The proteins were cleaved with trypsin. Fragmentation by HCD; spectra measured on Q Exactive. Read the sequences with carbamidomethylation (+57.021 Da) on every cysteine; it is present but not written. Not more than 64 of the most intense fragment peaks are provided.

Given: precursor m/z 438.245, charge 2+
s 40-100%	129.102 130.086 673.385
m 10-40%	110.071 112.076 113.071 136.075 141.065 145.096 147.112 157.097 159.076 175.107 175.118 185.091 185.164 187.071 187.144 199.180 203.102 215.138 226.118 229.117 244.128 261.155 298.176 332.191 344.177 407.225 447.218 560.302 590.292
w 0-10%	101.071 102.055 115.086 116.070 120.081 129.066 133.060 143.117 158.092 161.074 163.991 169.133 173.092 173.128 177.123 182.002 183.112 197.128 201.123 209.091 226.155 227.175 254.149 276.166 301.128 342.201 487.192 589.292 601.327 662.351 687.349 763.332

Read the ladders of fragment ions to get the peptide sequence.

Precursor: m/z 438.245; charge: 2+; neutral mass: 874.475 Da.

Here is the y series, read from the C-terminus and starting from water plus a proton (19.018):
y1 147.112: +128.094 = K
y2 261.155: +114.043 = N
y3 332.191: +71.036 = A
y4 447.218: +115.027 = D
y5 560.302: +113.084 = L/I
y6 673.385: +113.083 = L/I
The last y ion falls 202.10 short of MH+, which corresponds to maybe T + T

Partial sequence: <202.10>LLDANK. Any L could be I.

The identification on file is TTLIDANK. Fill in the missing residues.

TT weighs 202.095, for the gap of 202.10.
The peptide's calculated mass is 874.476 Da.

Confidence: firm
Ion assignments: 130.086 y1-NH3, 129.102 y1-H2O, 673.385 y6, 175.107 a2, 147.112 y1, 560.302 y5, 447.218 y4, 185.091 b2-H2O, 203.102 b2, 261.155 y2, 332.191 y3, 244.128 y2-NH3, 298.176 b3-H2O, 342.201 internal LID